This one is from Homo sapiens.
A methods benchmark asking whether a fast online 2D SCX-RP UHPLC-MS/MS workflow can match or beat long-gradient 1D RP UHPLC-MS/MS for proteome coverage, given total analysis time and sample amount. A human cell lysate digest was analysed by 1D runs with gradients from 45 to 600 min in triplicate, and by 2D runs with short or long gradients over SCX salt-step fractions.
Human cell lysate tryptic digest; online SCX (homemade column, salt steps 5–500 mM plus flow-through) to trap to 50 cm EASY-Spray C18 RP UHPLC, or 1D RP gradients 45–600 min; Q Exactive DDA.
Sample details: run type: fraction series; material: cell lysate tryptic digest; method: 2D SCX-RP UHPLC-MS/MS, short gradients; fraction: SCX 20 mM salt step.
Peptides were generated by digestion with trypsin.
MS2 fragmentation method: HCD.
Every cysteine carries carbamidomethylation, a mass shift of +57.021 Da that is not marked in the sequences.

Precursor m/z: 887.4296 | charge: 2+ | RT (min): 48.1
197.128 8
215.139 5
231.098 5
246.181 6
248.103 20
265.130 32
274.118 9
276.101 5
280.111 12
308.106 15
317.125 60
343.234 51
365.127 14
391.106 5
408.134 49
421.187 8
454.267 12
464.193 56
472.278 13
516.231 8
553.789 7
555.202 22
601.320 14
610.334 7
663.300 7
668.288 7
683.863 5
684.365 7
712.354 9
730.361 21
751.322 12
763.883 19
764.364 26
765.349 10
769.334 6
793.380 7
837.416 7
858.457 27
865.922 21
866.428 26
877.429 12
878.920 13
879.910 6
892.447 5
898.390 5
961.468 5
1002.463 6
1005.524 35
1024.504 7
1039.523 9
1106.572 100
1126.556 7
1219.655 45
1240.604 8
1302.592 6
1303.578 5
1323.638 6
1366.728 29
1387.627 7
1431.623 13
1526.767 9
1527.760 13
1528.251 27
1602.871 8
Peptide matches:
  (carb)-GFCFITFKEEEPVK, probability 0.99
PTMs: carbamylation on the N-terminus | Chemical formula: C82H120N18O24S | Intensity explained: 61% | Backbone bonds with an ion: 12 of 13 | Species: Homo sapiens | Order taken from the database: V13-K14
Fragment assignments: y9 at 1106.572, y3 at 343.234, b3 at 408.134, y10 at 1219.655, y8 at 1005.524, y11 at 1366.728, y7 at 858.457, b4 at 555.202, y6 at 730.361, b2 at 248.103, y12²⁺ at 763.883, int FC at 308.106, y5 at 601.320, b11 at 1431.623, y4 at 472.278, precursor-NH3²⁺ at 878.920, y12+i at 1527.760, y4-H2O at 454.267, b6-H2O at 751.322, int FC-CO at 280.111, y12 at 1526.767, y6-H2O at 712.354, int KEEE at 516.231, int PV at 197.128, y11²⁺+i at 684.365, y13²⁺ at 837.416, y9²⁺ at 553.789, b5 at 668.288, y10²⁺ at 610.334, b10 at 1302.592, b6 at 769.334, y2 at 246.181, b7-H2O at 898.390, y11²⁺ at 683.863, int IT at 215.139